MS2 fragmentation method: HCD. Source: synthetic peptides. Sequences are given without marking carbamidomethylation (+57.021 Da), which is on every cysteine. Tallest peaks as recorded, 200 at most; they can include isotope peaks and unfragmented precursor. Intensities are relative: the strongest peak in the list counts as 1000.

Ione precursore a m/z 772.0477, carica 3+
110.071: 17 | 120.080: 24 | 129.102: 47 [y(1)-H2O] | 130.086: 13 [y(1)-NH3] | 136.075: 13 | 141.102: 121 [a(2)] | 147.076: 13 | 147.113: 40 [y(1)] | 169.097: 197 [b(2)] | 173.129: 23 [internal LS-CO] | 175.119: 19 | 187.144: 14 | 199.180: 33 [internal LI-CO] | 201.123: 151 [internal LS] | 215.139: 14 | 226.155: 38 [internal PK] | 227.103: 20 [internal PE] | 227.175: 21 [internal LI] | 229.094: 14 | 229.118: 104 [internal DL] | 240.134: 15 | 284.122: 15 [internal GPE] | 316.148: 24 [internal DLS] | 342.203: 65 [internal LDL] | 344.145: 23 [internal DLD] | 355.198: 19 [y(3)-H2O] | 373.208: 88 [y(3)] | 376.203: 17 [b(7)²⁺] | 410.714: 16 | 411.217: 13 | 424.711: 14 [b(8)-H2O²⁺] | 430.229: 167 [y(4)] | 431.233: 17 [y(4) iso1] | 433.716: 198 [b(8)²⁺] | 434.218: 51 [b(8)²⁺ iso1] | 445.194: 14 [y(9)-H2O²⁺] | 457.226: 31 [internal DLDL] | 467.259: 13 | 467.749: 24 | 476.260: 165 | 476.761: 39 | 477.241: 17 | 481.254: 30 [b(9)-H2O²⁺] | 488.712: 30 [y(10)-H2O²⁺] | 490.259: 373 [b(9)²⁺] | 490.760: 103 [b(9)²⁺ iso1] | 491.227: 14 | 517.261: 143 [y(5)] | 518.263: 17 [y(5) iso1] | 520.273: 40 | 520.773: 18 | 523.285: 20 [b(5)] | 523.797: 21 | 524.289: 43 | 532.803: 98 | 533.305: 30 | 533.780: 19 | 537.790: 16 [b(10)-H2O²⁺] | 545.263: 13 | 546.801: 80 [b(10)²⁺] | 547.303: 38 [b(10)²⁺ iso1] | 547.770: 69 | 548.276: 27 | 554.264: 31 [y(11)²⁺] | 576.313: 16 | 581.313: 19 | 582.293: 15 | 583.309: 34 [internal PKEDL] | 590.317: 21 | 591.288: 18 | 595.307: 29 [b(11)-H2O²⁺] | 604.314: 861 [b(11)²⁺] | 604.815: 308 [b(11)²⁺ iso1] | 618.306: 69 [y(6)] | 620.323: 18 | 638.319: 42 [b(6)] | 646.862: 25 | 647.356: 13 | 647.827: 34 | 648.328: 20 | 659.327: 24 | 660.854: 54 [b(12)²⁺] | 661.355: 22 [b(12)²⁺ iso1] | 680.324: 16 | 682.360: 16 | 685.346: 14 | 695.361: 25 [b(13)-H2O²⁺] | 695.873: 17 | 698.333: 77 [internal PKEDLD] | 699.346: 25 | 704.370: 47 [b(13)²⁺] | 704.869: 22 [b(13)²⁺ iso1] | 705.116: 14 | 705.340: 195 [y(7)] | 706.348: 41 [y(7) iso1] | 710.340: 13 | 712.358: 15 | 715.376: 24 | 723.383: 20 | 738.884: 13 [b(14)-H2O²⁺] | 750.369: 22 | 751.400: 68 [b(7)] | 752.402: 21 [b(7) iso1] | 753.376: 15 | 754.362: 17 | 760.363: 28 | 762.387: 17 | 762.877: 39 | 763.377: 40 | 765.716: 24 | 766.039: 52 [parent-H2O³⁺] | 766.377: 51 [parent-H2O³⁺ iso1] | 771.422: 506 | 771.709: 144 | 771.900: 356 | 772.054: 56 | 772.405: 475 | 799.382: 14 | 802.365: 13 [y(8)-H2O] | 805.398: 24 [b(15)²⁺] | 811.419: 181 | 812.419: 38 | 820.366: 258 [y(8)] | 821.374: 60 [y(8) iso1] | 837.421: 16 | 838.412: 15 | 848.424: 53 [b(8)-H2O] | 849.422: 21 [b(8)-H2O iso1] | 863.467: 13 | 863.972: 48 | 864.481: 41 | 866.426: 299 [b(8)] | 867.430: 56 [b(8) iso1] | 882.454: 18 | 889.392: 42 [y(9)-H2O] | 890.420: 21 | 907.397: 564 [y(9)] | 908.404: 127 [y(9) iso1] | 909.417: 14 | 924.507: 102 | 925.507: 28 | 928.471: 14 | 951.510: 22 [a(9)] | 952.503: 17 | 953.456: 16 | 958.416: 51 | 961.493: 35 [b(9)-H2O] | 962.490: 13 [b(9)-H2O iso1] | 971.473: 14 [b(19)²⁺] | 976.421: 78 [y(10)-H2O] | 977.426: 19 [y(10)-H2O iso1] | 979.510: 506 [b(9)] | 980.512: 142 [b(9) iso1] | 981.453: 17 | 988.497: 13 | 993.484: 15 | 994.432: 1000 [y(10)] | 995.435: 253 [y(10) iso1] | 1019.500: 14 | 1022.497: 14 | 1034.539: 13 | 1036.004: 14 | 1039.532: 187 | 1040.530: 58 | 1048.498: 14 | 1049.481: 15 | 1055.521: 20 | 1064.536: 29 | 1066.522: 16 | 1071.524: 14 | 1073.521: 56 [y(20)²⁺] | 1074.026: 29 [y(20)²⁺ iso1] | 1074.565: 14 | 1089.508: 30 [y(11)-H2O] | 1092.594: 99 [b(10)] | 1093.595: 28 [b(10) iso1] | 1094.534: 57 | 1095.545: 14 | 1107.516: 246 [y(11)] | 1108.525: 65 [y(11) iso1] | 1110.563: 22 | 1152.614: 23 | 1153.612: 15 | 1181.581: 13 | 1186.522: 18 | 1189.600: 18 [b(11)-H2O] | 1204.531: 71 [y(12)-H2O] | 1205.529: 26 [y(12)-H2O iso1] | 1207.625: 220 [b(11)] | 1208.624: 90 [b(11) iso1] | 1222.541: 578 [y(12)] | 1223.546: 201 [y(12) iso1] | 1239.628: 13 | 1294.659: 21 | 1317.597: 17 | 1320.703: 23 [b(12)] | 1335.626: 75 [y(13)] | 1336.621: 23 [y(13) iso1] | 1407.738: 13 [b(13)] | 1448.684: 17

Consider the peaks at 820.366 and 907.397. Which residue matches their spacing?
That is a gap of 87.031, so it matches serine (S) (residue mass 87.032).

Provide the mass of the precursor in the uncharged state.
A neutral mass of 2313.121 Da follows from (m/z − 1.00728) × 3.

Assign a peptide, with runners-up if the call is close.
PAPKEDLDLIDLSSDSTSGPEK [very strong]

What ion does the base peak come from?
The peak at m/z 994.432 is the ion y(10), which here means the last 10 residues (SSDSTSGPEK), charge 1+.